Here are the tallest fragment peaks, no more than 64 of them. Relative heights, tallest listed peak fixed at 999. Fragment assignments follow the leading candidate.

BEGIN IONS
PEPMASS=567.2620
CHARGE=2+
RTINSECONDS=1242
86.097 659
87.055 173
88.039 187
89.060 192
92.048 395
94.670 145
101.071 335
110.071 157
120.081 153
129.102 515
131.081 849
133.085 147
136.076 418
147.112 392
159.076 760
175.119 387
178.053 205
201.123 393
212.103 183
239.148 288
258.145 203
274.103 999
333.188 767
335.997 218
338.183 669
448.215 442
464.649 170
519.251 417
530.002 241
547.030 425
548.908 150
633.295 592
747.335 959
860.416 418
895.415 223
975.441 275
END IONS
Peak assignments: 175.12 [y1]; 333.19 [y3]; 448.22 [y4]; 519.25 [y5]; 633.30 [y6]; 747.34 [y7]; 860.42 [y8]; 975.44 [y9]; 159.08 [b2]; 274.10 [b3]; 131.08 [a2]; 86.10 [L/I immonium]; 87.06 [N immonium]; 88.04 [D immonium]
Proposed peptide: SADLNNADGTR
Confidence: firm
Modifications: none | Precursor error: -1.3 ppm | Observed mass: 1132.509 Da | Cleavage: one end was not made by the enzyme

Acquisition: Conditions of this sample: organism: bacterioplankton community (unclassified bacteria); material: seawater, 0.2-3 µm filter fraction (free-living bacteria); setting: coastal North Sea, 1 m depth, spring phytoplankton bloom; time: sampling day 7; time of day: 9 pm (late); fraction: gel slice 19. Cleaved with trypsin. Instrument: Q Exactive; fragmentation: HCD.